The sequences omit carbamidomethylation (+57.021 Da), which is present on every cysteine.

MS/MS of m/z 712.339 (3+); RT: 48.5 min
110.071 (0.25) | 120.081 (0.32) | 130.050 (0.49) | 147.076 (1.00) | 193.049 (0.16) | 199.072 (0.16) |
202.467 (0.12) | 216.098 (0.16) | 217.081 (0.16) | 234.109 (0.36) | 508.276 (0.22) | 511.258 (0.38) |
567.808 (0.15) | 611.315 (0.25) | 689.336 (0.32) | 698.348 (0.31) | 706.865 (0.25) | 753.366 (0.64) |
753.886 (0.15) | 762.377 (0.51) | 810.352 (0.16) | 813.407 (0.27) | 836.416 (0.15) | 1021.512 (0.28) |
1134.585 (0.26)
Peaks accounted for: 147.076 (y1), 234.109 (y2), 813.407 (b7), 1021.512 (b9), 511.258 (b9 2+), 1134.585 (b10), 567.808 (b10 2+), 611.315 (b11 2+), 698.348 (b13 2+), 762.377 (b14 2+), 130.050 (y1-NH3), 216.098 (y2-H2O), 217.081 (y2-NH3), 689.336 (b13-H2O 2+), 753.366 (b14-H2O 2+), 110.071 (imm(H)), 120.081 (imm(F))
Top hit: RLLEGEDAHLSSSQFSSGSQ
Assignment confidence: good
Chemical formula: C88H139N27O35; Matched intensity: 82%; Precursor neutral mass: 2133.995 Da; Cleavage: one end was not made by the enzyme; Stretches of unproven order: R1-D7, A8-H9, F15-G18

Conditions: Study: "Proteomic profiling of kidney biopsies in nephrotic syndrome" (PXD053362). Derived from Homo sapiens. Experimental condition: material: laser-microdissected kidney biopsy tissue (FFPE); clinical group: idiopathic nephrotic syndrome. The digestion used trypsin. Fragmentation was carried out by HCD, with Orbitrap Exploris 480 as the instrument.